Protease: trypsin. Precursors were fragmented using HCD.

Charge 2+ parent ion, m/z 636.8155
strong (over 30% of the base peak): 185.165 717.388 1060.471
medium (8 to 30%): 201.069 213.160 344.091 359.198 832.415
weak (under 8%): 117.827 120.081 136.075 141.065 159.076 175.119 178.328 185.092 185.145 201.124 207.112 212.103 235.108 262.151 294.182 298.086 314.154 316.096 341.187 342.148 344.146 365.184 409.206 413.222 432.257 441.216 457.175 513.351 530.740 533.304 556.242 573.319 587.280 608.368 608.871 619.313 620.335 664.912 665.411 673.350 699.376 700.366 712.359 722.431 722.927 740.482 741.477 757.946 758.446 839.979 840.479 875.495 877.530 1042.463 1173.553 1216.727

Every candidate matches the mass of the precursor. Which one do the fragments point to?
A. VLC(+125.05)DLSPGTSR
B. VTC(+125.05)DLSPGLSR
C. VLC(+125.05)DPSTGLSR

C. Matching the b and y ions to the spectrum gives 12 for A, 6 for B and 15 for C.

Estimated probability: 99%
Annotation: TG-H2O internal = 141.065, TG internal = 159.076, y1 = 175.119, PS internal = 185.092, a2 = 185.165, LS internal = 201.124, b2 = 213.160, y2 = 262.151, LC(+125.05)-CO internal = 314.154, C(+125.05)D-CO internal = 316.096, LC(+125.05) internal = 342.148, C(+125.05)D internal = 344.091, y7++ = 359.198, a3 = 413.222, y4 = 432.257, b3 = 441.216, LC(+125.05)D internal = 457.175, y9++ = 530.740, y5 = 533.304, b4 = 556.242, y10++ = 587.280, y6 = 620.335, y7-H2O = 699.376, y7-NH3 = 700.366, y7 = 717.388, y8 = 832.415, y9-H2O = 1042.463, y9 = 1060.471, y10 = 1173.553